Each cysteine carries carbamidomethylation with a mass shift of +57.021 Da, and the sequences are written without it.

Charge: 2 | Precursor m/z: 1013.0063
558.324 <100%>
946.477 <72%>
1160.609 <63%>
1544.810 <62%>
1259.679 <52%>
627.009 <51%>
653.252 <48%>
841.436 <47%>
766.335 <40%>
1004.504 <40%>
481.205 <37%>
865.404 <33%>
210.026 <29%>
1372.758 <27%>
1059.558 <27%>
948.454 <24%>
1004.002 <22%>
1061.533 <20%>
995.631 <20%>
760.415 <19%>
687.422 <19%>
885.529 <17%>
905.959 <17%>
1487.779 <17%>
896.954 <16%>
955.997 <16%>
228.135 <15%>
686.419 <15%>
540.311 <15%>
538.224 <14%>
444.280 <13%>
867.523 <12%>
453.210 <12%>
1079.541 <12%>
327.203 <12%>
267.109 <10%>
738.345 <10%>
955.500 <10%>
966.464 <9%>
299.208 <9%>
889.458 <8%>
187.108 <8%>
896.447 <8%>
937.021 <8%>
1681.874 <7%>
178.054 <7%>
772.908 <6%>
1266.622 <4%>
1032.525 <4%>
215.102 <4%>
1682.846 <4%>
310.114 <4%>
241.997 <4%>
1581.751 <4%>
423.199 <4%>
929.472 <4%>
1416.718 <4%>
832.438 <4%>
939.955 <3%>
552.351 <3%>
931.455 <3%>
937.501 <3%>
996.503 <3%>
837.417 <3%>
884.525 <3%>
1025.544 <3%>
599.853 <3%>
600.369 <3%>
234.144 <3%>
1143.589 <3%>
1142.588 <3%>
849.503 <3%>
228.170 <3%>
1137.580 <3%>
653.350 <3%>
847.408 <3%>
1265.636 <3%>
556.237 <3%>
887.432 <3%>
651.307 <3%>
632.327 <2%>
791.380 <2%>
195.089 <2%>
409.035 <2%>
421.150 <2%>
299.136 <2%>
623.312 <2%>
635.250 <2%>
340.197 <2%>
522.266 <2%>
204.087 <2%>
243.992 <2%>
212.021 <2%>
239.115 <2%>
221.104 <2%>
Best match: DVEHGDIVTIGECRPLSK
Certainty: very strong, 99%
Other candidates: -
Mods: only the fixed ones
Calculated mass: 2023.9997 Da
Mass error: -0.8 ppm
Explained intensity: 67%
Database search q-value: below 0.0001
Precursor neutral mass: 2023.998 Da
Order not shown by the fragments: C13-R14, P15-L16
Fragment matches:
mz,ion
187.11,a2+
195.09,internal-HG
215.10,b2+
234.14,y2+
239.12,internal-EH-CO
267.11,internal-EH
310.11,internal-HGD
423.20,internal-VEHG
444.28,y4+
453.21,a4+
481.21,b4+
538.22,b5+
635.25,b6-H2O+
653.25,b6+
738.35,a7+
760.42,y6+
766.34,b7+
772.91,y14++
791.38,b14++
832.44,y15-H2O++
841.44,y15++
865.40,b8+
887.43,b16-H2O++
889.46,y7+
896.45,b16++
896.95,y16-H2O++
905.96,y16++
939.96,b17++
946.48,y8+
948.45,b9-H2O+
955.50,y17++
956.00,y17++ M+1
966.46,b9+
1004.00,precursor-H2O++
1004.50,precursor-NH3++
1059.56,y9+
1061.53,b10-H2O+
1079.54,b10+
1142.59,y10-H2O+
1143.59,y10-NH3+
1160.61,y10+
1259.68,y11+
1372.76,y12+
1487.78,y13+
1544.81,y14+
1581.75,b14+
1681.87,y15+

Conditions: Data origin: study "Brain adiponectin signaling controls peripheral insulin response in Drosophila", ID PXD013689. The biological material was derived from Drosophila melanogaster. The proteins underwent trypsin digestion. Acquired on Q Exactive.